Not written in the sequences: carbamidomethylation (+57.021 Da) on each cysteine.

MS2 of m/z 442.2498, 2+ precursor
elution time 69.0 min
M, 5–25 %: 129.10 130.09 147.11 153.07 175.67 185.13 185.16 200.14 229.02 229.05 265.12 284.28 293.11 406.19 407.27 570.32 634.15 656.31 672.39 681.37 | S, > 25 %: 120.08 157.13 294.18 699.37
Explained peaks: [(157.13, "a2"), (699.37, "y5"), (120.08, "immonium F"), (294.18, "y2"), (185.13, "b2"), (406.19, "int LEY"), (129.10, "y1-H2O"), (293.11, "int EY"), (147.11, "y1"), (570.32, "y4"), (681.37, "y5-H2O"), (407.27, "y3"), (130.09, "y1-NH3"), (265.12, "int EY-CO")]
What it could be:
- ALEYLFK: high, 99%
PTMs: none
Chemical formula: C44H66N8O11
Calculated mass: 882.4851 Da
Precursor mass error: -0.1 ppm
Explained intensity: 81%
Bond coverage: 5 of 6
Protein: Dedicator of cytokinesis protein 3 (DOCK3, Q8IZD9)
Position in protein: 729-735
Observed mass: 882.485 Da

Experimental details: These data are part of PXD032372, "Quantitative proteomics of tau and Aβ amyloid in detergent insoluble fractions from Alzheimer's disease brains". The sample was obtained from Homo sapiens. Sample details: material: frontal cortex; clinical group: Alzheimer's disease. Enzyme used for proteolysis: trypsin. Instrument = Orbitrap Eclipse; fragmentation = HCD.